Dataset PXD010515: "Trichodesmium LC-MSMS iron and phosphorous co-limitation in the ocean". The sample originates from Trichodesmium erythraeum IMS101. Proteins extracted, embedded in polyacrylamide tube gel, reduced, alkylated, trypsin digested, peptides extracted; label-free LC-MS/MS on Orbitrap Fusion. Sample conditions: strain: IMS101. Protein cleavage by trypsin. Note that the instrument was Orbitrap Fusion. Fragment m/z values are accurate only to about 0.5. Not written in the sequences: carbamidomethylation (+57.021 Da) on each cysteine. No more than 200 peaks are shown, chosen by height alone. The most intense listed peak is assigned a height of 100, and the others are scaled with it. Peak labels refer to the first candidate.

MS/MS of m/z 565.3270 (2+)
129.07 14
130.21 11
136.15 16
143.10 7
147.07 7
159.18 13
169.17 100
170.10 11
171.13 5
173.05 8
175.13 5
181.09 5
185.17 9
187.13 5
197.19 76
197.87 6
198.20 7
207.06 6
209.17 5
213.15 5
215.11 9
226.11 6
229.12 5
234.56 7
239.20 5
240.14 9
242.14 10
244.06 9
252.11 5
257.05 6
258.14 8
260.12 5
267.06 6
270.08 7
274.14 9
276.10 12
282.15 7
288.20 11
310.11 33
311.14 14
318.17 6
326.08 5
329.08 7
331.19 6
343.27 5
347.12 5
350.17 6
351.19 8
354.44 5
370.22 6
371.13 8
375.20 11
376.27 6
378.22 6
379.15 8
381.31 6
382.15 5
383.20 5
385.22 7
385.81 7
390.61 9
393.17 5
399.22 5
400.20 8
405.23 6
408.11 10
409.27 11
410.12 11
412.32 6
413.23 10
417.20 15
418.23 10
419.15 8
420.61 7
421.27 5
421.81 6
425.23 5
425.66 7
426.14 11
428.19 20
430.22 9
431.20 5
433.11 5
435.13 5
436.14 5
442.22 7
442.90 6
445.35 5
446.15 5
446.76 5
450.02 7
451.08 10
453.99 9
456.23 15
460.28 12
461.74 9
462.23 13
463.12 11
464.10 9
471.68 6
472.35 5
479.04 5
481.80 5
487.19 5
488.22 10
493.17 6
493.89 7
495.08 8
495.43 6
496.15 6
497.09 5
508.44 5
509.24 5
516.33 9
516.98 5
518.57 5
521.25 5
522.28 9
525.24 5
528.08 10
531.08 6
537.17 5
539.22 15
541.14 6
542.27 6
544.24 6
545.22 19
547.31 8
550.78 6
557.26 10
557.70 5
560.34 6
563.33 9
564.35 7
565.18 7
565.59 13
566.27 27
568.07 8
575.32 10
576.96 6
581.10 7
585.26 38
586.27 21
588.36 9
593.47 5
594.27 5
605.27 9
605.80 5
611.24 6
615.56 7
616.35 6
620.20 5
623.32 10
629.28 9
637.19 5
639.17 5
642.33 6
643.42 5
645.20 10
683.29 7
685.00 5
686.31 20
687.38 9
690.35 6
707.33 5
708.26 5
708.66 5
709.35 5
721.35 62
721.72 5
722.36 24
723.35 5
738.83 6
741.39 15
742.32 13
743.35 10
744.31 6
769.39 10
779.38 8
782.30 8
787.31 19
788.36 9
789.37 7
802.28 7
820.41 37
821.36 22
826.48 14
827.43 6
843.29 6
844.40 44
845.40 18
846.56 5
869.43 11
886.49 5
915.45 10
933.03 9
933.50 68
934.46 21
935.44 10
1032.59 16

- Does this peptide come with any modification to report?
  Negative.

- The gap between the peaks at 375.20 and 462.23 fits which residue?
  Observed difference: 87.03. Matching residue: serine (S). Residue mass: 87.03.

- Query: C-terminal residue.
  The residue is lysine (K).

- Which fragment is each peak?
  147.07	y1 +K
276.10	y2 +E
375.20	y3 +V
462.23	y4 +S
563.33	y5 +T
721.35	y7 +GT
820.41	y8 +V
933.50	y9 +L
1032.59	y10 +V
197.19	b2 +PV
310.11	b3 +L
409.27	b4 +V
129.07	y1-H2O
258.14	y2-H2O
915.45	y9-H2O
169.17	a2
381.31	a4
821.36	y8 13C
934.46	y9 13C

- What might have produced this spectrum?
  PVLVGTTSVEK
Assignment confidence: 0.99

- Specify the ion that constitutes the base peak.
  The peak at m/z 169.17 is a2: the first 2 residues (PV), charge 1+, minus CO.